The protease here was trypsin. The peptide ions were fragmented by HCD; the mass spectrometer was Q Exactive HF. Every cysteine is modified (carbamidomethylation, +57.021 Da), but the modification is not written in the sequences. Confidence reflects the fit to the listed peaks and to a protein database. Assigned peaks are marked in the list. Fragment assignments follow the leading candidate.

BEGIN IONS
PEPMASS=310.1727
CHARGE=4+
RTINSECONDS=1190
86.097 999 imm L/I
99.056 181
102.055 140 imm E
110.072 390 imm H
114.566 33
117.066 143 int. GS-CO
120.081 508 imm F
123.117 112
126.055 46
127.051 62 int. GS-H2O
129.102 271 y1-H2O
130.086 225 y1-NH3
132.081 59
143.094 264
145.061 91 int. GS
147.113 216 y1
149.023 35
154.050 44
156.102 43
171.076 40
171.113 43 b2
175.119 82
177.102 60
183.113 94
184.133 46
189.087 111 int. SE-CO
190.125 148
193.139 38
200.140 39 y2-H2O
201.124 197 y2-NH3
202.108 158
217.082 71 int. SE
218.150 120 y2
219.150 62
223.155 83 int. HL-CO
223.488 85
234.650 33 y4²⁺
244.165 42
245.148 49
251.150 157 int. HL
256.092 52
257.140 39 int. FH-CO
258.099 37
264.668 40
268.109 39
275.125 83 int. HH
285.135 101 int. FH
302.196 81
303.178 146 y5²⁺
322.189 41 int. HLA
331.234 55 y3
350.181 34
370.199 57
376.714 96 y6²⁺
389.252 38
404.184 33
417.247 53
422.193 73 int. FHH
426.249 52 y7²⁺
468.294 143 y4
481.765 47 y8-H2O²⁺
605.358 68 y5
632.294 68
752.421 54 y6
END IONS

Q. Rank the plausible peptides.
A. IGSEVFHHLAK
Probability: 0.99
Competing matches: none in contention

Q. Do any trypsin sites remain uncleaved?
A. The peptide contains none.